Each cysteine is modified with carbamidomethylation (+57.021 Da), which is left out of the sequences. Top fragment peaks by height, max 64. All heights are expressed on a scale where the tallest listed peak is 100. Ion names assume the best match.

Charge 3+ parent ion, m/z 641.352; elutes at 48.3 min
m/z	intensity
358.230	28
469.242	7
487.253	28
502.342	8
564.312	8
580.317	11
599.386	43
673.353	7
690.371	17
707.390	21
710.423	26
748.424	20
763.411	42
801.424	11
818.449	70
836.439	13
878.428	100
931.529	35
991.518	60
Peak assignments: y(5) (487.253), y(7) +YI (763.411), y(8) +D (878.428), y(9) +L (991.518), b(6) (690.371), b(7) +Q (818.449), b(8) +I (931.529), b(10) 2+ +LD (580.317), y(5)-H2O (469.242), b(6)-NH3 (673.353), b(7)-NH3 (801.424)
Proposed peptide: KISFVDQILDYIEGGPK
ID confidence: good, 90%
Also possible: none found
Monoisotopic mass: 1921.0197 Da
Cleavages seen: 6 of 16
Residues whose order the peaks leave open: K1-D6, Y11-I12, E13-K17

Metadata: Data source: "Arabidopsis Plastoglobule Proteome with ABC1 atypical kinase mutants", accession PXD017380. Taxonomy: Arabidopsis thaliana. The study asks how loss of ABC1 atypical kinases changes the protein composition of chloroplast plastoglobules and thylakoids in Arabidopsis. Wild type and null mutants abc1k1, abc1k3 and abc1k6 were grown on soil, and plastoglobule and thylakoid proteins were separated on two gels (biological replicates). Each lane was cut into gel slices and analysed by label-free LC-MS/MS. The sample: strain: Col-0; time: 2.5 weeks growth; medium: soil, 16 hour photoperiod. The digesting enzyme was trypsin. The instrument used was Q Exactive.